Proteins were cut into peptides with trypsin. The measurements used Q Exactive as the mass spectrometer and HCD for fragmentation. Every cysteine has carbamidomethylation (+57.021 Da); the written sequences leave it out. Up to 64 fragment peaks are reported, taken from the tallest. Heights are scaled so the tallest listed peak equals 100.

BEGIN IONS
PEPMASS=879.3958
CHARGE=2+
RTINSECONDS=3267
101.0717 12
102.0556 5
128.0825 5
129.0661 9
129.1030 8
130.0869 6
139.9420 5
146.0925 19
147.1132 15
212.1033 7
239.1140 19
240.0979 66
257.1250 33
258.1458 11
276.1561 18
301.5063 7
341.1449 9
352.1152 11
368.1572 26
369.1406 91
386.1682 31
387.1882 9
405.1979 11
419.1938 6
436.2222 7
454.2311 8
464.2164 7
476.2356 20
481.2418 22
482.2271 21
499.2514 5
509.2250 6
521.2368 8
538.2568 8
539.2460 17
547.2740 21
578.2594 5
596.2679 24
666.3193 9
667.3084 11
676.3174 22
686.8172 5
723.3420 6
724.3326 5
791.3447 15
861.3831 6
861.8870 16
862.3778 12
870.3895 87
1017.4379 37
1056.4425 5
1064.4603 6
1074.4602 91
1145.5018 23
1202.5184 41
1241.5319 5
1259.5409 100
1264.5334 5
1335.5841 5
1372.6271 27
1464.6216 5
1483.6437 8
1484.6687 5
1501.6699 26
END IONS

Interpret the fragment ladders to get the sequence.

Given a precursor m/z of 879.3958 and a charge of 2+, the neutral mass equals 1756.777 Da.

Series: y; read from: C-terminus; start: water plus a proton (19.018):
y1 147.1132: +128.0954 = K
y2 276.1561: +129.0429 = E
y3 405.1979: +129.0418 = E
y4 476.2356: +71.0377 = A
y5 547.2740: +71.0384 = A
y6 676.3174: +129.0434 = E
y7 791.3447: +115.0273 = D
y9 1017.4379: +226.0932 = a gap, perhaps E + P
y10 1074.4602: +57.0223 = G
y11 1145.5018: +71.0416 = A
y12 1202.5184: +57.0166 = G
y13 1259.5409: +57.0225 = G
y14 1372.6271: +113.0862 = L/I
y15 1501.6699: +129.0428 = E
Subtracting the last y ion from MH+: 256.11 = possibly Q + Q

b ladder, starting at 1.007 for a proton, read from the N-terminus:
b2 257.1250: +256.1177 = possibly Q + Q
b3 386.1682: +129.0432 = E
b4 499.2514: +113.0832 = L/I

Reading, N- to C-terminus: (256.1177 Da)ELGGAG(226.0932 Da)DEAAEEK (unresolved stretches are given as masses). Read L as L or I.

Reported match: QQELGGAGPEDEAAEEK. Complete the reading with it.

- QQ: calculated 256.117, observed 256.1177
- PE: calculated 226.095, observed 226.0932
Whole peptide: calculated 1756.775 Da, measured 1756.777.

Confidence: 99%
What each peak is:
101.0717 → a1
102.0556 → imm. E
129.0661 → internal GA
129.1030 → y1-18
130.0869 → y1-17
147.1132 → y1
239.1140 → b2-18
240.0979 → b2-17
257.1250 → b2
258.1458 → y2-18
276.1561 → y2
368.1572 → b3-18
369.1406 → b3-17
386.1682 → b3
387.1882 → y3-18
405.1979 → y3
476.2356 → y4
481.2418 → b4-18
482.2271 → b4-17
499.2514 → b4
509.2250 → y9(2+)
539.2460 → b5-17
547.2740 → y5
596.2679 → b6-17
666.3193 → b7-18
667.3084 → b7-17
676.3174 → y6
686.8172 → y14(2+)
723.3420 → b8-18
724.3326 → b8-17
791.3447 → y7
870.3895 → parent-18(2+)
1017.4379 → y9
1056.4425 → y10-18
1064.4603 → b11-18
1074.4602 → y10
1145.5018 → y11
1202.5184 → y12
1241.5319 → y13-18
1259.5409 → y13
1335.5841 → b14-18
1372.6271 → y14
1464.6216 → b15-18
1501.6699 → y15